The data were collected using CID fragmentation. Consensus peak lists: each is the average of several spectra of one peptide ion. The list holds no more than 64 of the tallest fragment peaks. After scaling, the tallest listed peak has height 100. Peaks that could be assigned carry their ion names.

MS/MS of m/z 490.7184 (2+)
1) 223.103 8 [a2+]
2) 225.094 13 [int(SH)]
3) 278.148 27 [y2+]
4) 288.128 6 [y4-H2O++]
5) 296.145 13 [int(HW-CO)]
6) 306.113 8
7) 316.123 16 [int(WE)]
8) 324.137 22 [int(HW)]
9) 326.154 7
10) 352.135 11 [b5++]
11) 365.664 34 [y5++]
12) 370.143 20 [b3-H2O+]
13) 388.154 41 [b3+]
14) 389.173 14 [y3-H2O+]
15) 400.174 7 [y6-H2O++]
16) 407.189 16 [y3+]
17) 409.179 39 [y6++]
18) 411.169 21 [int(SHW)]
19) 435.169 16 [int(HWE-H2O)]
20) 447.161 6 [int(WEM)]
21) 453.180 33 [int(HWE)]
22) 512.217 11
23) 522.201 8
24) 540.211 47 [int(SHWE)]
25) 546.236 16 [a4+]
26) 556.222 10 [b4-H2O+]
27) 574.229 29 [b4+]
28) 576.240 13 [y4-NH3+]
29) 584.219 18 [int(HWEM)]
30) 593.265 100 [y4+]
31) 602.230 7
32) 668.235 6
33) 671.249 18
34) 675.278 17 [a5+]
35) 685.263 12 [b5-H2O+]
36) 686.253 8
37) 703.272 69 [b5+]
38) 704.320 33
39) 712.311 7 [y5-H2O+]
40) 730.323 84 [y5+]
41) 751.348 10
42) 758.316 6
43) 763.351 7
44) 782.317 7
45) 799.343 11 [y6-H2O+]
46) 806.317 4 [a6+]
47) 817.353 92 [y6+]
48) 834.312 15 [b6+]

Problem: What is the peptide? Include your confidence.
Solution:
1. YSHWEMK - 0.99